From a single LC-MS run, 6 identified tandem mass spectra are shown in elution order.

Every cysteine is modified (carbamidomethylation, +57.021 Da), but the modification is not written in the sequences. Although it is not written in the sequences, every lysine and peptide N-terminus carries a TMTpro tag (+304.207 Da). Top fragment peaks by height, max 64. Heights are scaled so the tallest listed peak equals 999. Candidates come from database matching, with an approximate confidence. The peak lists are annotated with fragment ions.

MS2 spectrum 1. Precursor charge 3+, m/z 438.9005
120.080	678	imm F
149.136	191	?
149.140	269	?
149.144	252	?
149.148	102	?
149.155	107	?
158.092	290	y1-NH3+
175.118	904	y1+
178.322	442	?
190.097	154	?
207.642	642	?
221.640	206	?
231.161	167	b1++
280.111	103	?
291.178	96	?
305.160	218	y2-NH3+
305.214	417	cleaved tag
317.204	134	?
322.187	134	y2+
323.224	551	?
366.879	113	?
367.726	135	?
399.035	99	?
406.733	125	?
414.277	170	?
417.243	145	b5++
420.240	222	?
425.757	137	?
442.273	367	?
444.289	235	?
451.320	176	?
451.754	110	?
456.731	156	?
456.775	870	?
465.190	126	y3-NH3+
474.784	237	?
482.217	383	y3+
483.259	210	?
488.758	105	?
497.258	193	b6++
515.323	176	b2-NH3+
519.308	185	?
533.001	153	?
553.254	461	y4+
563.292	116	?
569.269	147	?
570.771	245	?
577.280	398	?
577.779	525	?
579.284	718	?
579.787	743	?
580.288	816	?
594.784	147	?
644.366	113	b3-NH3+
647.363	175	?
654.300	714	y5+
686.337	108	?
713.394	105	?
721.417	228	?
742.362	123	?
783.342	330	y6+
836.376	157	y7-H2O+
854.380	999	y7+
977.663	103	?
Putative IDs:
* RAETACFR 99%

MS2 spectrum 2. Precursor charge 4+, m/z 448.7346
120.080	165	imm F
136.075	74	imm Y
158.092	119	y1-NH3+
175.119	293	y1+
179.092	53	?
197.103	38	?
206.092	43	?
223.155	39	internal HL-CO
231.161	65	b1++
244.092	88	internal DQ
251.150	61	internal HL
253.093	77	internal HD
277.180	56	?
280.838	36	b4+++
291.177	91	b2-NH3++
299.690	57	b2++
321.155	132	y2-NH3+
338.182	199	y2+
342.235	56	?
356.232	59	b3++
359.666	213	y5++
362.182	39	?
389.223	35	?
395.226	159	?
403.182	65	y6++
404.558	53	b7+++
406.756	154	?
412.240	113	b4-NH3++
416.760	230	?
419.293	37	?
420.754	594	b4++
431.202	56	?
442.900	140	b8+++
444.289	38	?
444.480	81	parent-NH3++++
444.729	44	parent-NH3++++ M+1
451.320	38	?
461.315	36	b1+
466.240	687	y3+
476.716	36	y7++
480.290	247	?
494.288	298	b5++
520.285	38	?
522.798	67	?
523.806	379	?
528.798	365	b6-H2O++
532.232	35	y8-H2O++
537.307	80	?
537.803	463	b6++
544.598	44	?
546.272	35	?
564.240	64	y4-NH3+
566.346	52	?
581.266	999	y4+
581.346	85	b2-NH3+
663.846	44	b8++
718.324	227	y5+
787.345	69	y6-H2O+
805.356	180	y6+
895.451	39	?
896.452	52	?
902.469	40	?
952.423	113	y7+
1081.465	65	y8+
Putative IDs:
* RHLEFSHDQYR 99%

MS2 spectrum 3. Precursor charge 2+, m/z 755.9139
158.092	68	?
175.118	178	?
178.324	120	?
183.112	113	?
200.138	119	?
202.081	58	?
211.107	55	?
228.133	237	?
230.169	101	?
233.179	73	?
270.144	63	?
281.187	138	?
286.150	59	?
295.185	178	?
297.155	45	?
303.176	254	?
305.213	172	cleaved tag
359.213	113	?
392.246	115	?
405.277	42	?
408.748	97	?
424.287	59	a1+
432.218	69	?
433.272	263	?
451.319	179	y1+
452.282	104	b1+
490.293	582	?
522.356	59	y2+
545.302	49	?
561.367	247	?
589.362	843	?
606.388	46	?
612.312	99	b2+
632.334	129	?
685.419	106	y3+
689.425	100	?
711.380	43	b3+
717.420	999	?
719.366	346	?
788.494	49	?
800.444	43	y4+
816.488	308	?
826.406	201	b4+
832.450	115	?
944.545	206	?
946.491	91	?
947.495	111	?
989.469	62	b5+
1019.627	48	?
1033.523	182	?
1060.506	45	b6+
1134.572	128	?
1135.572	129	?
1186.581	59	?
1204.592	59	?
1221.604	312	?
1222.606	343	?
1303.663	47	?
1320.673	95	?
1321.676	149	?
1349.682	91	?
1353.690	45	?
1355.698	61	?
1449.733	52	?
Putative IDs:
* FCVDYAK 90%

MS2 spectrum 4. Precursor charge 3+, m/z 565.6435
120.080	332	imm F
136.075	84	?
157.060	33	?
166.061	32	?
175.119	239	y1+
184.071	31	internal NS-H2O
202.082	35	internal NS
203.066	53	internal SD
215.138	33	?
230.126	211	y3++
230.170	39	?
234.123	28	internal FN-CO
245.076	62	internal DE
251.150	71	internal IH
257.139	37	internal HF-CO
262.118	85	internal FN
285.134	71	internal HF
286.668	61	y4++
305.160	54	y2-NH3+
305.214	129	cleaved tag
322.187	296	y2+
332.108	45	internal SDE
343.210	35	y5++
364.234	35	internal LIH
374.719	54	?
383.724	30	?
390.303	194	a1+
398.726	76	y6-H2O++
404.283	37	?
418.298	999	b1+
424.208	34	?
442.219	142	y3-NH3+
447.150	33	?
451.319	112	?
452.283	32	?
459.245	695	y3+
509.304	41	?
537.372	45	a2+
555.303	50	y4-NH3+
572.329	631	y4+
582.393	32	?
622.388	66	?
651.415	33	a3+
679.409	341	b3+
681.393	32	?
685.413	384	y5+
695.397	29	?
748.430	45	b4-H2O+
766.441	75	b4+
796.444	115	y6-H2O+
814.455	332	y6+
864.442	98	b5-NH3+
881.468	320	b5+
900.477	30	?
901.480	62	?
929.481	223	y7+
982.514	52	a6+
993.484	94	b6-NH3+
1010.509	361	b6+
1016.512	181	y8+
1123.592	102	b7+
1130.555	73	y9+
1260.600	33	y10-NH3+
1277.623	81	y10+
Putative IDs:
* IFNSDELIHFR 99%

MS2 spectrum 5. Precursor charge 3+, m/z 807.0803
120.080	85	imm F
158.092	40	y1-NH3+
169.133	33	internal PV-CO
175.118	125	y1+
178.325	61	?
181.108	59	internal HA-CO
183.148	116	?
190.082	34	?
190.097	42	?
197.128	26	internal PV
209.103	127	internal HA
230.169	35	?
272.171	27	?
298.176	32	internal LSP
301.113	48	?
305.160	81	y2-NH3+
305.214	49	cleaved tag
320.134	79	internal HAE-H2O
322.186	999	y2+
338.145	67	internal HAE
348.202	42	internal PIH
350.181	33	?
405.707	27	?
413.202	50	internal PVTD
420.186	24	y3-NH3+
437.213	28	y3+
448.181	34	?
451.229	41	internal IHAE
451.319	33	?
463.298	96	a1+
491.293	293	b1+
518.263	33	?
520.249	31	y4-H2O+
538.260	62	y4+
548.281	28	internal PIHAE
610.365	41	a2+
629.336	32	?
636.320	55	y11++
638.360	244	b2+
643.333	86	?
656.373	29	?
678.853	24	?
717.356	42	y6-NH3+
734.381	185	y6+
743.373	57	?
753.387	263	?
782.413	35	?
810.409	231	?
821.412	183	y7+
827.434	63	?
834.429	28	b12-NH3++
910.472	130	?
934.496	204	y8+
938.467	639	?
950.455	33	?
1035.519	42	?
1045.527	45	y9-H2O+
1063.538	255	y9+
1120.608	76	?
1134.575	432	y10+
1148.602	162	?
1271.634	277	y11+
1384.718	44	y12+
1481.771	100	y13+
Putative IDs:
* WFNGQPIHAELSPVTDFR via the M+1 peak 90%

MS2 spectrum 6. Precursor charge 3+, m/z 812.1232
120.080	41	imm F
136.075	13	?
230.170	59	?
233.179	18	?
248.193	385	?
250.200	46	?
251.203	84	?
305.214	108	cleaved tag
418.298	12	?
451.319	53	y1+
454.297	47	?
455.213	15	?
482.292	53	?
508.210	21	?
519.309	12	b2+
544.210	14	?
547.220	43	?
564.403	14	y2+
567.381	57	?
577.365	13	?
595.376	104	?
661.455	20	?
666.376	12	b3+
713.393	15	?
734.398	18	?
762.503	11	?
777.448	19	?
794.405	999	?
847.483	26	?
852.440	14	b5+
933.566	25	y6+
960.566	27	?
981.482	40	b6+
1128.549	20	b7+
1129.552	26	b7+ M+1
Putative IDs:
* DVFADEFIFLPGNTLK 90%

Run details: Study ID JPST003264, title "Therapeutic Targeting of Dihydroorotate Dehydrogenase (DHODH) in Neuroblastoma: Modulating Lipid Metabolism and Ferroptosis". The biological material was derived from Homo sapiens. Sample conditions: strain: SK-N-BE(2)C; material: cells; medium: DMEM with 10% fetal bovine serum; mixed conditions: Regorafenib vs DMSO vehicle, DHODH shRNA knockdown vs LacZ control; fraction: fraction 7. Digestion: trypsin. Mass spectrometer: Orbitrap Fusion Lumos. Fragmentation method: HCD.